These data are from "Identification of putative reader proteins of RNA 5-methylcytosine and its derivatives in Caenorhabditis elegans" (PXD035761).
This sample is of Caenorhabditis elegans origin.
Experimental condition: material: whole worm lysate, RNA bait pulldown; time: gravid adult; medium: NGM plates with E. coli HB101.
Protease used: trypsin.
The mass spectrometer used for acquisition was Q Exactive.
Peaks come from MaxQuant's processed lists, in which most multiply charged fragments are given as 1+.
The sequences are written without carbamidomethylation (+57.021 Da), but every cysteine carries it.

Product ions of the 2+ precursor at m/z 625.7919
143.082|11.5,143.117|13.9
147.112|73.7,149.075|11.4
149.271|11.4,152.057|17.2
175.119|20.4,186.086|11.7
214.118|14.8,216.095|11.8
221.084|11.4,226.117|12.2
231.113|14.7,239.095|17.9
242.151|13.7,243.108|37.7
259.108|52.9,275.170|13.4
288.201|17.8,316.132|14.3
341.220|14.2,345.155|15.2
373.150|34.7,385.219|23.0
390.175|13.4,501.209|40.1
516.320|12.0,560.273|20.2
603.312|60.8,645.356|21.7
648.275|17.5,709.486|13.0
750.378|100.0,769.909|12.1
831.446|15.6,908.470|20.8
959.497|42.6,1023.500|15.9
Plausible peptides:
  (pyro)-QFGGQFAEQQK, firm
Modifications: cyclisation to pyroglutamate on the N-terminus
Calculated mass: 1249.5728 Da
Precursor error: -2.8 ppm
Explained intensity: 58%
Backbone bonds with an ion: 7 of 10
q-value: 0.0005
Source protein: Protein YIF1 (yif-1, Q2PJ77)
Assignments:
750.38	y6
147.11	y1
603.31	y5
259.11	b2
501.21	b5
243.11	int(GGQ)
373.15	b4
385.22	y3-H2O
648.28	b6
345.16	a4
231.11	a2
316.13	b3
390.18	int(FGGQ)
275.17	y2
186.09	int(GQ)